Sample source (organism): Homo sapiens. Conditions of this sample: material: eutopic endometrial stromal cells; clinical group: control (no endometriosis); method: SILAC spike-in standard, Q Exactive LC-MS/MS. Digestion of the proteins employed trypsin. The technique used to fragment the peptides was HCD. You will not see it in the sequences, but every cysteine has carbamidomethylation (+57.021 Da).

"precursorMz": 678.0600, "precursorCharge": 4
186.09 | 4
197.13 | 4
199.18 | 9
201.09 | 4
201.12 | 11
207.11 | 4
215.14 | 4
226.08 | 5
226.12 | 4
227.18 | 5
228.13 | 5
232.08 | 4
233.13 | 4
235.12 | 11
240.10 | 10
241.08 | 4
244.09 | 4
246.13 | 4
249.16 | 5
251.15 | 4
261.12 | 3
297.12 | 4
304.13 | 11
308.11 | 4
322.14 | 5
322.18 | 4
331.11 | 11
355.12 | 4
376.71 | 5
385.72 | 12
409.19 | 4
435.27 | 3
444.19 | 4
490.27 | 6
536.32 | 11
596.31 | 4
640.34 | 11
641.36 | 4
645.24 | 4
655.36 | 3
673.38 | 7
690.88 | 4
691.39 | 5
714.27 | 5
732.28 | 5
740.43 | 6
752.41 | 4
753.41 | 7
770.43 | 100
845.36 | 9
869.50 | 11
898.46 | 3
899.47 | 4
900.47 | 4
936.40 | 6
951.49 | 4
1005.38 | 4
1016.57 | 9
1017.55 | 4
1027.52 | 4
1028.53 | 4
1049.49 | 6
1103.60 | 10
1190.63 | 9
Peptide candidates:
1) SLSM(+15.99)HCLCAEENASSFVPHTLFR (confidence 0.99)
Calculated monoisotopic mass: 2708.2145 Da | Mass error: -1.3 ppm | Bond coverage: 13 of 22 | Protein match: Stonin-1 (STON1, Q9Y6Q2) | Residues: 247-269 | Organism: Homo sapiens | Measured neutral mass: 2708.211 Da | Order taken from the database: S1-L2, S3-C6, A9-A13, F22-R23
Ion assignments: y6 = 770.43 | y6^2+ = 385.72 | b2 = 201.12 | y4 = 536.32 | y7 = 869.50 | internal SSF-H2O = 304.13 | y9 = 1103.60 | b7 = 845.36 | y10 = 1190.63 | y8 = 1016.57 | y5 = 673.38 | y6-NH3 = 753.41 | y6-H2O^2+ = 376.71 | b6 = 732.28 | internal EN-H2O = 226.08 | internal SSF = 322.14 | b6-H2O = 714.27 | y2 = 322.18 | internal NA = 186.09 | internal TL = 215.14 | y6-H2O = 752.41 | b8 = 1005.38 | internal VP = 197.13 | internal AE = 201.09 | internal EN = 244.09 | internal CA = 232.08 | y3 = 435.27 | y5-H2O = 655.36